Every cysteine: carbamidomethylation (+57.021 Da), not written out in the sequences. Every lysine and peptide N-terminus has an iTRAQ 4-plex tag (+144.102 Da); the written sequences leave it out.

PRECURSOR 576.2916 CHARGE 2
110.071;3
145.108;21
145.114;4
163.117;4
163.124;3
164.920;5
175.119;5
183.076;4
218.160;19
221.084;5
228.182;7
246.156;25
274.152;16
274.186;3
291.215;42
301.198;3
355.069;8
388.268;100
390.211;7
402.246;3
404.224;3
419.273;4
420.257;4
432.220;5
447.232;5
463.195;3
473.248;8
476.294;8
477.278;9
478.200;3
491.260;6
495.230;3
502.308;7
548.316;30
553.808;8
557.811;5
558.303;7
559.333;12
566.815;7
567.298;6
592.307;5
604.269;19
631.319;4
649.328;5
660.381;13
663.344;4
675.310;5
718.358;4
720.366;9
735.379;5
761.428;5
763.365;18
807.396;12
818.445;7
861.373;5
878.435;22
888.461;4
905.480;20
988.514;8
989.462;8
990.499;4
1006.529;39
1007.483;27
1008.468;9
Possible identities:
1. EASGDAGEK	confident, 99%
Modified residues: only the fixed ones | Monoisotopic mass: 1150.5710 Da | Mass error: -2.0 ppm | Intensity explained: 34% | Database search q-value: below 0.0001 | Protein match: Nucleolar RNA helicase 2 (Ddx21, Q9JIK5) | Taxon: Mus musculus | Measured neutral mass: 1150.569 Da
Assigned peaks: 291.215 = y1, 420.257 = y2, 477.278 = y3, 548.316 = y4, 663.344 = y5, 720.366 = y6, 807.396 = y7, 878.435 = y8, 274.152 = b1, 432.220 = b3, 604.269 = b5, 675.310 = b6, 861.373 = b8, 274.186 = y1-17, 402.246 = y2-18, 246.156 = a1, 404.224 = a3, 145.108 = tag ion

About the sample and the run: Organism(s): Mus musculus. Experimental condition: material: sperm; itraq mix: Cmtm4 knockout and wild type. The proteins were cleaved with trypsin. Acquisition was done on Q Exactive.